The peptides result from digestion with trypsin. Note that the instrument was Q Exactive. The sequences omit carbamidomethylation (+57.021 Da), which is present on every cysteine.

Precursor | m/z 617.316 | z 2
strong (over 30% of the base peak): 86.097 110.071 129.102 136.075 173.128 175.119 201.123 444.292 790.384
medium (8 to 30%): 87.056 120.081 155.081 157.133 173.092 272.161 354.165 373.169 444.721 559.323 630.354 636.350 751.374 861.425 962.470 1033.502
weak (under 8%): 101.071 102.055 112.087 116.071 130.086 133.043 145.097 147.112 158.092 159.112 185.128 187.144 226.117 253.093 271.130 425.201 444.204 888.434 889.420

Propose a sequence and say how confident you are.
SLATACADGVIR
How sure: 99%
Other candidates: none

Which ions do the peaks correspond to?
173.128 -> a2, 86.097 -> L/I immonium, 201.123 -> b2, 444.292 -> y4, 175.119 -> y1, 790.384 -> y7, 861.425 -> y8, 962.470 -> y9, 630.354 -> y6, 1033.502 -> y10, 173.092 -> AT internal, 155.081 -> AT-H2O internal, 559.323 -> y5, 157.133 -> LA-CO internal, 272.161 -> b3, 145.097 -> AT-CO internal, 133.043 -> C(cam) immonium, 158.092 -> y1-NH3, 185.128 -> LA internal, 112.087 -> R-NH3 immonium

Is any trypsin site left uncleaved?
No missed cleavages.

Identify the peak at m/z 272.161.
The peak at m/z 272.161 is the ion b3, which here means the first 3 residues (SLA), charge 1+.

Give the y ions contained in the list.
y1, y4, y5, y6, y7, y8, y9 and y10.